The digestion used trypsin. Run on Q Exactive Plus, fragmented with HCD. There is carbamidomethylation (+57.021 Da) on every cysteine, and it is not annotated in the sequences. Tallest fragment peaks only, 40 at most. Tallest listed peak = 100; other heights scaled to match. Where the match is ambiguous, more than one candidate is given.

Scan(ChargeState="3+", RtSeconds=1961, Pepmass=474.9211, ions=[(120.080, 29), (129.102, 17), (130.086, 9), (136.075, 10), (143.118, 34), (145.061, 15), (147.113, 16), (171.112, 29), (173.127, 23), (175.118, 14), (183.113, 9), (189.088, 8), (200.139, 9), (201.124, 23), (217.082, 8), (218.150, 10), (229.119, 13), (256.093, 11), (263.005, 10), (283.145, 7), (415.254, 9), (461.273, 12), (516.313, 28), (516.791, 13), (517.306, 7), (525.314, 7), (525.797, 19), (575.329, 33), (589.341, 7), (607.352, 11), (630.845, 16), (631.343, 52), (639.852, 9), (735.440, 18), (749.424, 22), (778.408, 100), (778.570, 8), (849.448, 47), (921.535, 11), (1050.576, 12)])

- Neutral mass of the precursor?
  1421.741 Da. Working: subtract the proton mass 1.00728 from the m/z, then multiply by 3.

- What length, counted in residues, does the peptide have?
  Residue count: 13.

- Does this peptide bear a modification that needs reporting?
  No, there is none to report.

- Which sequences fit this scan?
  GSEVESVKEFLAK (confidence 99%)

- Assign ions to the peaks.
  m/z 120.080: imm(F)
m/z 129.102: y1-H2O
m/z 130.086: y1-NH3
m/z 145.061: b2
m/z 147.113: y1
m/z 189.088: internal SE-CO
m/z 200.139: y2-H2O
m/z 201.124: y2-NH3
m/z 217.082: internal SE
m/z 218.150: y2
m/z 229.119: internal EV
m/z 256.093: b3-H2O
m/z 461.273: y8++
m/z 516.791: y9-H2O++
m/z 525.797: y9++
m/z 575.329: y10++
m/z 589.341: y5-H2O
m/z 607.352: y5
m/z 630.845: y11-H2O++
m/z 631.343: y11-NH3++
m/z 639.852: y11++
m/z 735.440: y6
m/z 921.535: y8
m/z 1050.576: y9

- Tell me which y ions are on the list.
  y1, y2, y5, y6, y8, y9, y10 and y11.

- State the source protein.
  cAMP-dependent protein kinase catalytic subunit beta (PRKACB, P22694), residues 10 to 22.